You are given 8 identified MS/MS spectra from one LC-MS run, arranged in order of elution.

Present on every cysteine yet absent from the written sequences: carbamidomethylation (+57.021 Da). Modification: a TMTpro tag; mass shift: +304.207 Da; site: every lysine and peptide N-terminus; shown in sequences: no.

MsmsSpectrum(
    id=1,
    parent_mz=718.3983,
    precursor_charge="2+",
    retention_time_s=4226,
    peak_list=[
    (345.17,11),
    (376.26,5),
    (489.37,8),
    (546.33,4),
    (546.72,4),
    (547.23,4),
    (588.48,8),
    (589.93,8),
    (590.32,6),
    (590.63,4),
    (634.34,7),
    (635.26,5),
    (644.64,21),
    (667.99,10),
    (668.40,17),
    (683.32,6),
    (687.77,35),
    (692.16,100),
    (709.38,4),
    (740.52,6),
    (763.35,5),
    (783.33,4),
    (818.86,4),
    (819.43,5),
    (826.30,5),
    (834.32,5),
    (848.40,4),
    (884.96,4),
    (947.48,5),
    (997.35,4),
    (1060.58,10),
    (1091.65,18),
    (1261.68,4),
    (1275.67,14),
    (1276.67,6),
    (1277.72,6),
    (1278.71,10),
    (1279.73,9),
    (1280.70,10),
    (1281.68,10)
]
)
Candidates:
- ALVEAGMDVAR: probable, 90%
Intensity explained: 19%
What each peak is: {"345.17": "y3", "376.26": "b1", "489.37": "b2", "588.48": "b3", "709.38": "precursor-H2O++", "848.40": "y8", "947.48": "y9", "1060.58": "y10", "1091.65": "b8", "1261.68": "b10"}

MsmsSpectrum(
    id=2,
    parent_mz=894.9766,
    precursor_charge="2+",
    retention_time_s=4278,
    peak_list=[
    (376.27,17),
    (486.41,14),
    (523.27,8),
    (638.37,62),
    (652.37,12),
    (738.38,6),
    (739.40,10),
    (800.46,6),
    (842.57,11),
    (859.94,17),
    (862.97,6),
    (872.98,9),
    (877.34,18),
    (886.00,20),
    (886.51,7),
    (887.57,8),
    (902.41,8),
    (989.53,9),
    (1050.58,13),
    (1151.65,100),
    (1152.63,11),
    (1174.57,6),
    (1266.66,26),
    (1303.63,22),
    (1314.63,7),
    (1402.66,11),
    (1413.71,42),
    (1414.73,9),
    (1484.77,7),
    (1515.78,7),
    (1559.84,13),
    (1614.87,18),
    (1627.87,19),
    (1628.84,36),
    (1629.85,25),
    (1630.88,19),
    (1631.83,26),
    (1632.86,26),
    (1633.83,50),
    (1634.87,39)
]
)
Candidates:
- AFDTYSGQEVLVR: confident, 99%
Intensity explained: 55%
What each peak is: {"376.27": "b1", "486.41": "y4", "523.27": "b2", "638.37": "b3", "739.40": "b4", "800.46": "y7", "886.00": "precursor-H2O++", "887.57": "y8", "902.41": "b5", "989.53": "b6", "1050.58": "y9", "1151.65": "y10", "1152.63": "y10 isotope", "1174.57": "b8", "1266.66": "y11", "1303.63": "b9", "1402.66": "b10", "1413.71": "y12", "1414.73": "y12 isotope", "1515.78": "b11", "1614.87": "b12"}

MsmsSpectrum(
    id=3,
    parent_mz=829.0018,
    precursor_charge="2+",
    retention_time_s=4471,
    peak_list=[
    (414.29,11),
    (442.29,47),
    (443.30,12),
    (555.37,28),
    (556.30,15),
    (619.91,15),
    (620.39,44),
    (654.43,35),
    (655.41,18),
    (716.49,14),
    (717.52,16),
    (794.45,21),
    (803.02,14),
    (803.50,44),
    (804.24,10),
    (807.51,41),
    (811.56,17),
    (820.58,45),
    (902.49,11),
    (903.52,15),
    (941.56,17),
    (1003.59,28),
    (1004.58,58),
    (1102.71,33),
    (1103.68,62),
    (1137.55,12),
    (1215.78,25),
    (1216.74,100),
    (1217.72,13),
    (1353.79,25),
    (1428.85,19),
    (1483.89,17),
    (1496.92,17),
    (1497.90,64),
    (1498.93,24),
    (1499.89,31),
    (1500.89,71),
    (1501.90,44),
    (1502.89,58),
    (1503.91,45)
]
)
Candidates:
- HLVTGETLTLLR: probable, 90%
Intensity explained: 24%
Protein's organism: Streptomyces formicae
What each peak is: {"414.29": "a1", "442.29": "b1", "443.30": "b1 isotope", "555.37": "b2", "654.43": "b3", "655.41": "b3 isotope", "716.49": "y6", "794.45": "b5-H2O", "902.49": "y8", "941.56": "b6", "1003.59": "y9", "1102.71": "y10", "1215.78": "y11"}

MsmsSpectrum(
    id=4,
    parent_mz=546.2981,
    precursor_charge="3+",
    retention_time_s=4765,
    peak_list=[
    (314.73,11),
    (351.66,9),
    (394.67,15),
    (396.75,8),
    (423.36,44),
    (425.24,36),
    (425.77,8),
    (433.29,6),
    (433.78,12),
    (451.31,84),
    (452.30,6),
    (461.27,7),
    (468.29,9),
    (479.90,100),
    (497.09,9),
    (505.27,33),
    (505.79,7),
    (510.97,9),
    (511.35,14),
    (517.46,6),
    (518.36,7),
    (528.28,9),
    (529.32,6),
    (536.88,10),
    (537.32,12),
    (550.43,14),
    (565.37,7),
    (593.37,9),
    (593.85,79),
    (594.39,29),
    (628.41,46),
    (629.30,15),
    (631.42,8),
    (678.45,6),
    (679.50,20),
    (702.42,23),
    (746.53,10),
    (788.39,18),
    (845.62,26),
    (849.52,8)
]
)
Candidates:
- AALAAFCPGADLR: probable, 90%
Intensity explained: 28%
Protein's organism: Streptomyces formicae
What each peak is: {"314.73": "y6++", "394.67": "y7++", "425.24": "b6++", "468.29": "y8++", "505.27": "b7++", "628.41": "y6", "629.30": "y6 isotope", "631.42": "b4 or y12++", "702.42": "b5", "788.39": "y7", "849.52": "b6"}

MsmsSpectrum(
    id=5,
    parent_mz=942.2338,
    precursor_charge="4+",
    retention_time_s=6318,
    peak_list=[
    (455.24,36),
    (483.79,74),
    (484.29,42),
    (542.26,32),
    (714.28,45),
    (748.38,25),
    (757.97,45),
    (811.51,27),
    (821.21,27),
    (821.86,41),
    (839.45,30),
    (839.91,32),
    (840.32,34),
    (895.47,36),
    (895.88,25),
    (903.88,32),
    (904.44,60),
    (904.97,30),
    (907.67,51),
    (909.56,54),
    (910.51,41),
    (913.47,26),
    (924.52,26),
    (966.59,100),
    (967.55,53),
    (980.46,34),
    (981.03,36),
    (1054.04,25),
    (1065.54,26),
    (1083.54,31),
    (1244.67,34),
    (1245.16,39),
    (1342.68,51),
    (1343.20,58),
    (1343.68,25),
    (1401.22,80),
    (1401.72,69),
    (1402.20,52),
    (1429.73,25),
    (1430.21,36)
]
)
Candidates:
- YADGTTAVDDLSFEVAEGELVTLVGPSGCGK: probable, 90%
Intensity explained: 29%
Protein's organism: Streptomyces formicae
What each peak is: {"455.24": "y6++", "839.45": "y14++", "904.44": "y15++", "909.56": "y6", "913.47": "b6", "966.59": "y7", "967.55": "y7 isotope", "980.46": "b16++", "1054.04": "y18++", "1065.54": "y8", "1083.54": "b8"}

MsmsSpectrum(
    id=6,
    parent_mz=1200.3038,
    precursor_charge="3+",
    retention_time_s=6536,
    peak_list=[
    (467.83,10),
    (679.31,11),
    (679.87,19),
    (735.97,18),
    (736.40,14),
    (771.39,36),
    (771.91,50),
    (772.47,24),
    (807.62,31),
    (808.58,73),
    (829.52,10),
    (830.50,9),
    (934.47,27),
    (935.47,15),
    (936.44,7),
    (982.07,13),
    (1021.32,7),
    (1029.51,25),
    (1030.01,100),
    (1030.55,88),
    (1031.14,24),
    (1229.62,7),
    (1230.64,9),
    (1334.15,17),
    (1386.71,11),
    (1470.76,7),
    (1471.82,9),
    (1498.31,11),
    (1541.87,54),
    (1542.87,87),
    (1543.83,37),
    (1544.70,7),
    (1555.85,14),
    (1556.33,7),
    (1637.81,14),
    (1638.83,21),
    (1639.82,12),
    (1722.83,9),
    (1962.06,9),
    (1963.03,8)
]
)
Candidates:
- ADDRGDPVVQLAPPLISTQETFDEIEGILR: probable, 90%
Intensity explained: 40%
Protein's organism: Streptomyces formicae
What each peak is: {"467.83": "b6++", "679.31": "b10++", "735.97": "b11++", "771.91": "b12++", "829.52": "y7", "934.47": "b6", "935.47": "b6 isotope", "1021.32": "y18-NH3++", "1030.01": "y18++", "1229.62": "b9", "1470.76": "b11", "1541.87": "b12", "1637.81": "y14", "1638.83": "b13", "1639.82": "b13 isotope", "1962.06": "b16", "1963.03": "b16 isotope"}

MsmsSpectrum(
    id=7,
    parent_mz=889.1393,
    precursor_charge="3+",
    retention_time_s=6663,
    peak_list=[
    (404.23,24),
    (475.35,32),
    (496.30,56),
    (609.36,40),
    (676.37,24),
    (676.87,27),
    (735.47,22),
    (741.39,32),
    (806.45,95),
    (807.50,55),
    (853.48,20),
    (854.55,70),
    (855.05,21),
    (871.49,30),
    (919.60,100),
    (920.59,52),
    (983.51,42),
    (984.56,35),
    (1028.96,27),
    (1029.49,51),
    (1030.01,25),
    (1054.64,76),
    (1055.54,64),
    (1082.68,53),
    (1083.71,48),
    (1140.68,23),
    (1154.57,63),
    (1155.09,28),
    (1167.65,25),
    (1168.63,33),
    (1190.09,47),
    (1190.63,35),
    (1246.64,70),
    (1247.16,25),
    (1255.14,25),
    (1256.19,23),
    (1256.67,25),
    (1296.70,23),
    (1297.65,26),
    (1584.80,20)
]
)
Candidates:
- VAPYALYGTEELAENMLHALR: confident, 99%
Intensity explained: 64%
Protein's organism: Streptomyces formicae
What each peak is: {"404.23": "b1", "475.35": "b2", "496.30": "y4", "609.36": "y5", "676.37": "b10-H2O++", "735.47": "b4", "806.45": "b12++ or b5", "854.55": "y7", "919.60": "b6", "920.59": "b6 isotope", "983.51": "y8", "1029.49": "b16++", "1054.64": "y9", "1055.54": "y9 isotope", "1082.68": "b7", "1154.57": "b18++", "1167.65": "y10", "1190.09": "b19++", "1246.64": "b20++", "1296.70": "y11"}

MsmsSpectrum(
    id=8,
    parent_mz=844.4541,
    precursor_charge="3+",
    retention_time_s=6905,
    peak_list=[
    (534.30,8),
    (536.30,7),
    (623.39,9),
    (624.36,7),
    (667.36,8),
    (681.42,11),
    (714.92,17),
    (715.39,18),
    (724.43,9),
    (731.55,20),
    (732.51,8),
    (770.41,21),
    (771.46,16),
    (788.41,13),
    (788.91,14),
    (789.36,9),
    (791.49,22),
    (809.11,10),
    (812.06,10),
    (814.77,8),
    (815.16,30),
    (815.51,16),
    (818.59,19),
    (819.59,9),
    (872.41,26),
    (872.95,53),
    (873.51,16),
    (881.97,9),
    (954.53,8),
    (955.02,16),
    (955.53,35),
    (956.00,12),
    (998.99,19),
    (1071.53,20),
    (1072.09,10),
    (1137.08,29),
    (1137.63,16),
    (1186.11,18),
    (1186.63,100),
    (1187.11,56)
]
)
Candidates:
- LLTVSPSDESLESVFSYLVAA: probable, 90%
Intensity explained: 38%
What each peak is: {"536.30": "y5", "623.39": "y6", "667.36": "b10++", "731.55": "b4", "732.51": "b4 isotope", "770.41": "y7", "788.41": "b12++", "818.59": "b5", "819.59": "b5 isotope", "872.95": "b14-H2O++", "881.97": "b14++", "955.02": "b15++", "1186.63": "b19++"}

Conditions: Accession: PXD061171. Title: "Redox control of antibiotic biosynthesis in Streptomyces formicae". The sample was prepared from Streptomyces formicae. Recorded for this sample: material: whole-cell biomass; medium: SFM agar; time: 5 days growth. Protease: trypsin. Fragmentation was carried out by CID, with Orbitrap Eclipse as the instrument. Fragment tolerance: 0.5 m/z.